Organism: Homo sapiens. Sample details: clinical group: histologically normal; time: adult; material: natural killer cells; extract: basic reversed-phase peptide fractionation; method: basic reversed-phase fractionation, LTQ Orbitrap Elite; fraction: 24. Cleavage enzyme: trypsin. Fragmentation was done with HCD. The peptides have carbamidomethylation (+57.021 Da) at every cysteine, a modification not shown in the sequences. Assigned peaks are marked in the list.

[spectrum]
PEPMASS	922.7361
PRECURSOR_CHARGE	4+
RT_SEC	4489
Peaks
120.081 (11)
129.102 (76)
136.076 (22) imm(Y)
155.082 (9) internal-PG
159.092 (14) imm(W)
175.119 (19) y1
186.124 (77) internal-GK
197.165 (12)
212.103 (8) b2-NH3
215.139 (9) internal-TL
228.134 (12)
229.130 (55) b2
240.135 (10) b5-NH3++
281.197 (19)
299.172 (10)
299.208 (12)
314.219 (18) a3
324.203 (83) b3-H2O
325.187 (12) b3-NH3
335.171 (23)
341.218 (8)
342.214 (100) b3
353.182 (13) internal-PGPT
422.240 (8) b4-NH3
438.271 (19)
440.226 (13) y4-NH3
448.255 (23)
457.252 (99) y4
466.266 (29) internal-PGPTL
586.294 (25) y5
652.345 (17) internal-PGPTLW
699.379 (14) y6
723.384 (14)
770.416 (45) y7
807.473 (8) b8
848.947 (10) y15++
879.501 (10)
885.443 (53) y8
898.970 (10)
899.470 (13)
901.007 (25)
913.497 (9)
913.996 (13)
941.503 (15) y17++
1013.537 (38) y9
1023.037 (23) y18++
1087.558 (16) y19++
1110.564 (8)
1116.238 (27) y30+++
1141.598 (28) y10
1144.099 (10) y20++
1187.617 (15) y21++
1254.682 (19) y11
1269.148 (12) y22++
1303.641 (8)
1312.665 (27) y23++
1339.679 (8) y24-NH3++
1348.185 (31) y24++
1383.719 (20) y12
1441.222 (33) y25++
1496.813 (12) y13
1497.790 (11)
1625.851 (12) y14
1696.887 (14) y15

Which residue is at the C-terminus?
R, arginine.

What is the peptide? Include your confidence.
(+43.01)-GKLPGPTLWASYSLEYGKAELEIQKDALEPGQR
Estimated confidence: 0.99
Alternative assignments: none in contention

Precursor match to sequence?
Compared with the calculated m/z (922.7309), the error amounts to +5.7 ppm.

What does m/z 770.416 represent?
The peak at m/z 770.416 comes from y7, that is, the last 7 residues (ALEPGQR), charge 1+.

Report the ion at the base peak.
At m/z 342.214 the ion is b3, which denotes the first 3 residues (GKL), charge 1+.